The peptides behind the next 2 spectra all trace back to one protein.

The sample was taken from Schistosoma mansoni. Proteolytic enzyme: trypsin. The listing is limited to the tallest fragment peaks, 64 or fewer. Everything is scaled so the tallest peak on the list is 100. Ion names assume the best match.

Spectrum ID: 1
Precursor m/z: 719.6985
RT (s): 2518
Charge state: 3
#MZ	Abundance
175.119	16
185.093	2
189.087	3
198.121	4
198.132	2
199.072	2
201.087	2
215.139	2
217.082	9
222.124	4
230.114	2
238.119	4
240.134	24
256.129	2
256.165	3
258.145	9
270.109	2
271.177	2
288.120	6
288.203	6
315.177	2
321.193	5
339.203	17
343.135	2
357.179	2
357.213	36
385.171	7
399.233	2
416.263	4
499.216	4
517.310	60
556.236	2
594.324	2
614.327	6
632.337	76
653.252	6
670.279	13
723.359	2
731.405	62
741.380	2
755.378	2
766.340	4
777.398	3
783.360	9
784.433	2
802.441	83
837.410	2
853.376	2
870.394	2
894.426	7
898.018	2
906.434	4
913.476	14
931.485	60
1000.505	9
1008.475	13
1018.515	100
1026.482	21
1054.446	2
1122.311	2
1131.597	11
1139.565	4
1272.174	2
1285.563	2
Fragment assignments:
175.119 → y1
288.203 → y2
416.263 → y3
517.310 → y4
632.337 → y5
731.405 → y6
802.441 → y7
931.485 → y8
1018.515 → y9
1131.597 → y10
258.145 → b2
357.213 → b3
741.380 → b7
1026.482 → b10
1139.565 → b11
271.177 → y2-NH3
399.233 → y3-NH3
614.327 → y5-H2O
784.433 → y7-H2O
913.476 → y8-H2O
1000.505 → y9-H2O
240.134 → b2-H2O
339.203 → b3-H2O
594.324 → b6-H2O
837.410 → b8-H2O
894.426 → b9-H2O
1008.475 → b10-H2O
185.093 → int PS
189.087 → int SE-CO
199.072 → int SE-H2O
201.087 → int AE
217.082 → int SE
230.114 → int TQ
238.119 → int PSA-H2O
256.129 → int PSA
270.109 → int SAE-H2O
288.120 → int SAE
385.171 → int PSAE
499.216 → int PSAEN
556.236 → int PSAENG
What it could be:
  EKVPSAENGNLSEAVDTQLR | 99%

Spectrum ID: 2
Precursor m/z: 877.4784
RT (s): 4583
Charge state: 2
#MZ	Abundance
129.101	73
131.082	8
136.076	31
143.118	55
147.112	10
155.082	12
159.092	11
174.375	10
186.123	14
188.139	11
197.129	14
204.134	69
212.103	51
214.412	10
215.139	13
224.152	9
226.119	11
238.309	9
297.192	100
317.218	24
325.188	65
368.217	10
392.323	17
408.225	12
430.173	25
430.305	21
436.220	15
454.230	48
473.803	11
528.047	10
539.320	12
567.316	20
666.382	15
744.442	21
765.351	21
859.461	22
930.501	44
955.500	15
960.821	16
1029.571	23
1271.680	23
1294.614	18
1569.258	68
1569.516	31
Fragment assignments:
147.112 → y1
204.134 → y2
317.218 → y3
430.305 → y4
744.442 → y7
859.461 → y8
930.501 → y9
1029.571 → y10
1271.680 → y12
129.101 → y1-H2O
186.123 → y2-H2O
131.082 → a2
212.103 → int PGG
226.119 → int APG
325.188 → int PGGI
430.173 → int ADGW
454.230 → int PGGIE
567.316 → int PGGIEL
159.092 → Imm-W
What it could be:
  SAPGGIELVADGWAIIGK | 99%

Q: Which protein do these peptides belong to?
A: Asparagine--tRNA ligase, cytoplasmic (G4LWW1).

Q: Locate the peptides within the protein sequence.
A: EKVPSAENGNLSEAVDTQLR (81-100), SAPGGIELVADGWAIIGK (189-206).

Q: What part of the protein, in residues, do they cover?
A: That is 38 of 543 residues, so 7%.